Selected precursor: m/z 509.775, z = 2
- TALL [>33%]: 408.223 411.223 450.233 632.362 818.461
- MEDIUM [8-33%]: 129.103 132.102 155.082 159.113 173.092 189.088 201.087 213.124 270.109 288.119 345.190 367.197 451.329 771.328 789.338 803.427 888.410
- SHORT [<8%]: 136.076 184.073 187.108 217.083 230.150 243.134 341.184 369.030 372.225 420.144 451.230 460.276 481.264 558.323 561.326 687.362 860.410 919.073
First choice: AESVATKAEL - 99%
Calculated mass: 1017.5342 Da; Matched intensity: 24%; Backbone bonds with an ion: 7 of 9; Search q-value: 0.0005; Protein match: A-kinase anchor protein 9 (AKAP9, Q99996); Neutral mass: 1017.535 Da; Order taken from the database: A1-E2, A8-E9
Annotated peaks: 132.102 [y1+], 173.092 [a2+], 201.087 [b2+], 243.134 [y2-H2O+], 270.109 [b3-H2O+], 288.119 [b3+], 372.225 [ATKA internal], 460.276 [y4+], 561.326 [y5+], 632.362 [y6+], 687.362 [b7+], 818.461 [y8+]

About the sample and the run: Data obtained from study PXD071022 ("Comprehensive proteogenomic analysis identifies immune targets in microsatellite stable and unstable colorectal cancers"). The material is from Homo sapiens. Experimental condition: material: primary tumor tissue (colon); clinical group: colorectal adenocarcinoma; extract: HLA class I peptides (W6/32 immunoprecipitation). Was there a digestion step? No, the peptides were measured without protease treatment. Spectra from Orbitrap Ascend.